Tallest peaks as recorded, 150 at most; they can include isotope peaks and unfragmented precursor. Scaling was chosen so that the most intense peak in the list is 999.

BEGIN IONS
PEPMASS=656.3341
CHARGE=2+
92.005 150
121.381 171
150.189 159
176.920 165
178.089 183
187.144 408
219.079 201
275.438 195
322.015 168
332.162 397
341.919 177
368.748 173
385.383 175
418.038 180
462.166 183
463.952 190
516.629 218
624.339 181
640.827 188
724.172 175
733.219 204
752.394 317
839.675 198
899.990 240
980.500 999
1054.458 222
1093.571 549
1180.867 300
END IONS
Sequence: SMEIIQSVNYK - tentative; alternatively SMIEIQSVNYK - doubtful
Fragment annotation under the best match: y9 = 1093.571; b2 = 219.079

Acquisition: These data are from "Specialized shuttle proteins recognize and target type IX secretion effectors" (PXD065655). Taxon: Flavobacterium johnsoniae. Sample conditions: strain: CJ1827 (streptomycin-resistant derivative of ATCC 17061); material: cell lysate; medium: Casitone Yeast Extract (CYE); extract: anti-GFP co-immunoprecipitation after DSSO cross-linking. Proteolysis was carried out with trypsin. The experiment used Q Exactive Plus as its mass spectrometer. Processing: isotope clusters collapsed and converted to charge 1; other peaks left as measured.